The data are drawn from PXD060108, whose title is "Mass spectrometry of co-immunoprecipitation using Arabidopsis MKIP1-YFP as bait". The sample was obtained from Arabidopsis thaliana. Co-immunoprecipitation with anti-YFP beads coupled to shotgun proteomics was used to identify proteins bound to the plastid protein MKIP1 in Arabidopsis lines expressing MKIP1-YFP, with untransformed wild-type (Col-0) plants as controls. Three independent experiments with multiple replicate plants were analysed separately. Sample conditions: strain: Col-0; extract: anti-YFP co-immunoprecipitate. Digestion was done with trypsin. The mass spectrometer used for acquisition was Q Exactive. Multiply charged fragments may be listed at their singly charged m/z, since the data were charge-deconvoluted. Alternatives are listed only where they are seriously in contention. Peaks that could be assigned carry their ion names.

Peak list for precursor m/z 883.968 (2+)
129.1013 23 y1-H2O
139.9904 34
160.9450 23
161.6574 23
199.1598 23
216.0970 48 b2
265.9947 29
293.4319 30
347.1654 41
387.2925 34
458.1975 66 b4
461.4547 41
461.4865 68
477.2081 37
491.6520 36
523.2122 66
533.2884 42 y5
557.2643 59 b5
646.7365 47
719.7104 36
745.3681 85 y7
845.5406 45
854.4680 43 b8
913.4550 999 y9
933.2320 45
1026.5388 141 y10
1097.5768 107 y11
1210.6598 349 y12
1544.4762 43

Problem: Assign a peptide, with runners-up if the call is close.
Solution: TNNQVLALPAPDGTVEK, 0.99

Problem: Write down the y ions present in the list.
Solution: y5, y7, y9, y10, y11 and y12.

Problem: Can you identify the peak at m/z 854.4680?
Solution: The peak at m/z 854.4680 is the ion b8, which here means the first 8 residues (TNNQVLAL), charge 1+.

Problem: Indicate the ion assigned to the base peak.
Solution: The ion observed at m/z 913.4550 is y9. It represents the last 9 residues (PAPDGTVEK), charge 1+.